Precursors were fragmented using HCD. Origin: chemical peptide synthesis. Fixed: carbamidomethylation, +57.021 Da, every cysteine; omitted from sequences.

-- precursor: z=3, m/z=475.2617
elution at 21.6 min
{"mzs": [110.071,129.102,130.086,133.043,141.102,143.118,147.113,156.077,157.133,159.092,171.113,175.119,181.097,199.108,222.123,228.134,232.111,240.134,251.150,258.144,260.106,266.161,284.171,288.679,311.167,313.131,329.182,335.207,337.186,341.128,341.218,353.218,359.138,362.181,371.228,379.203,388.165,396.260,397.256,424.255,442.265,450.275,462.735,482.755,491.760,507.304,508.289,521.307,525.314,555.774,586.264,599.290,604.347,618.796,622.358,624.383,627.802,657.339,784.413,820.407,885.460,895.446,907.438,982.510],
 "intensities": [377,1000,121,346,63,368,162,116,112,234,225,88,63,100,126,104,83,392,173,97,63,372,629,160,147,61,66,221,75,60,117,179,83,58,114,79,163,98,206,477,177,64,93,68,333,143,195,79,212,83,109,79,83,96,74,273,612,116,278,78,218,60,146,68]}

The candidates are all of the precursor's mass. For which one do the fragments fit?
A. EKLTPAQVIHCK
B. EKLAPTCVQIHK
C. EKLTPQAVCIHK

B fits best.

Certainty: confident
Ion assignments: 110.071 = Imm-H | 129.102 = y1-H2O | 130.086 = y1-NH3 | 133.043 = Imm-C(cam) | 147.113 = y1 | 171.113 = internal PT-CO | 181.097 = internal PT-H2O | 199.108 = internal PT | 228.134 = internal VQ | 232.111 = internal CV-CO | 240.134 = b2-H2O | 251.150 = internal IH | 258.144 = b2 | 260.106 = internal CV | 266.161 = y2-H2O | 284.171 = y2 | 341.128 = internal PTC-H2O | 341.218 = internal VQI | 353.218 = b3-H2O | 359.138 = internal PTC | 371.228 = b3 | 388.165 = internal CVQ | 397.256 = y3 | 424.255 = b4-H2O | 442.265 = b4 | 482.755 = y8-H2O^2 | 491.760 = y8^2 | 507.304 = y4-H2O | 508.289 = y4-NH3 | 521.307 = b5-H2O | 525.314 = y4 | 586.264 = internal PTCVQ | 622.358 = b6-H2O | 624.383 = y5 | 784.413 = y6 | 885.460 = y7 | 982.510 = y8